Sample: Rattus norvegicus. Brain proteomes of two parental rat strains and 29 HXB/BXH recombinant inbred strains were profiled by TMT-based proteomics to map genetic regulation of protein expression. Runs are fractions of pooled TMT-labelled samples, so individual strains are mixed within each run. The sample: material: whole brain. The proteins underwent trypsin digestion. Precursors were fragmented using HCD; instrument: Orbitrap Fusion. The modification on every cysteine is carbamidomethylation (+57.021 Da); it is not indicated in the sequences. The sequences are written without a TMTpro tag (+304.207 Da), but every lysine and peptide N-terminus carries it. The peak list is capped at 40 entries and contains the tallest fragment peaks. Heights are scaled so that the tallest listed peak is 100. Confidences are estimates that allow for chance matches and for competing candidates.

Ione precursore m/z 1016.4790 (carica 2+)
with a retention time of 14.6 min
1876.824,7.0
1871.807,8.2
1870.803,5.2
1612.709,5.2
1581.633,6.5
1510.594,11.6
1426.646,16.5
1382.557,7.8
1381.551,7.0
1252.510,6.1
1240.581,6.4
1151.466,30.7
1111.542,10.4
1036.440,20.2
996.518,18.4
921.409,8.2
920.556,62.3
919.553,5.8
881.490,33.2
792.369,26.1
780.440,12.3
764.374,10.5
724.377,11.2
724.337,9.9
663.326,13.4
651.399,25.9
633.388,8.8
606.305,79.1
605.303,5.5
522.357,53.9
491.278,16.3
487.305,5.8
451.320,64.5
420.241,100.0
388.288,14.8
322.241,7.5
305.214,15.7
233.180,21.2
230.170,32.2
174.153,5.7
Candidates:
1. DADGEEDDTEEAK (prob. 0.99)
Modified residues: only the fixed ones; Elemental formula: C70[13C]14H132N16[15N]4O37; Intensity explained: 75%; Species: Rattus norvegicus; Measured neutral mass: 2030.943 Da; Stretches of unproven order: none
Explained peaks: 305.214 [whole tag]; 420.241 [b(1)]; 451.320 [y(1)]; 491.278 [b(2)]; 522.357 [y(2)]; 606.305 [b(3)]; 633.388 [y(3)-H2O]; 651.399 [y(3)]; 663.326 [b(4)]; 764.374 [a(5)]; 780.440 [y(4)]; 792.369 [b(5)]; 881.490 [y(5)]; 921.409 [b(6)]; 996.518 [y(6)]; 1036.440 [b(7)]; 1111.542 [y(7)]; 1151.466 [b(8)]; 1240.581 [y(8)]; 1252.510 [b(9)]; 1381.551 [b(10)]; 1382.557 [b(10) iso1]; 1426.646 [y(10)]; 1510.594 [b(11)]; 1581.633 [b(12)]; 1612.709 [y(12)]